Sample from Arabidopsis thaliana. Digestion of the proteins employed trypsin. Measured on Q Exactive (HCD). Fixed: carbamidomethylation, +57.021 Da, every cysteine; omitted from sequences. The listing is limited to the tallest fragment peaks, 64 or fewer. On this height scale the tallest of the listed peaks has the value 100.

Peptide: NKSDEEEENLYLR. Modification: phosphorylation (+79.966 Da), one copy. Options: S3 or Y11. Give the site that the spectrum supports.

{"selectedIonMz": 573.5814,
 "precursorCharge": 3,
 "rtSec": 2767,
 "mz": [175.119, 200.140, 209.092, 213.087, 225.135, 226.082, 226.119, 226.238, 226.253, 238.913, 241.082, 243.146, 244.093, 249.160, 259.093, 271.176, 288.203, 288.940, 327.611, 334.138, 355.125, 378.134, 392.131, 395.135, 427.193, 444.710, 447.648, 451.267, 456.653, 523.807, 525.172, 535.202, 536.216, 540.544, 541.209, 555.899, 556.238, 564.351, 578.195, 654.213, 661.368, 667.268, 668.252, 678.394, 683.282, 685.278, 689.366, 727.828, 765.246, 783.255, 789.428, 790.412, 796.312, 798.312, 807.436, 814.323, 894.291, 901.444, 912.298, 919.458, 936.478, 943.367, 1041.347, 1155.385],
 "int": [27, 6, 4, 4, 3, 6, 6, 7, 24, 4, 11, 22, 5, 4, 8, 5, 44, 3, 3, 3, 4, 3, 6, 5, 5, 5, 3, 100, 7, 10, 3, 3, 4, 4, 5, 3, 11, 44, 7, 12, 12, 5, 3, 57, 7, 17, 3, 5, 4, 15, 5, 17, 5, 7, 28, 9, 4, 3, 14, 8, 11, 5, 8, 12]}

S3 accounts for y3 at 451.267, y4 at 564.351 and y5 at 678.394, which Y11 cannot do. The site is S3, that is, NKS[Phospho]DEEEENLYLR.

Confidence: 99%
Ion assignments:
175.119	y1
225.135	b2-H2O
226.082	int EN-H2O
226.119	b2-NH3
241.082	int EE-H2O
243.146	b2
244.093	int EN
259.093	int EE
271.176	y2-NH3
288.203	y2
327.611	b5^2
392.131	b6^2
427.193	b4-H3PO4
447.648	b7-H2O^2
451.267	y3
456.653	b7^2
525.172	b4
556.238	b5-H3PO4
564.351	y4
578.195	b9^2
654.213	b5
661.368	y5-NH3
678.394	y5
685.278	b6-H3PO4
765.246	b6-H2O
783.255	b6
789.428	y6-H2O
790.412	y6-NH3
807.436	y6
814.323	b7-H3PO4
894.291	b7-H2O
912.298	b7
919.458	y7-NH3
936.478	y7
943.367	b8-H3PO4
1041.347	b8
1155.385	b9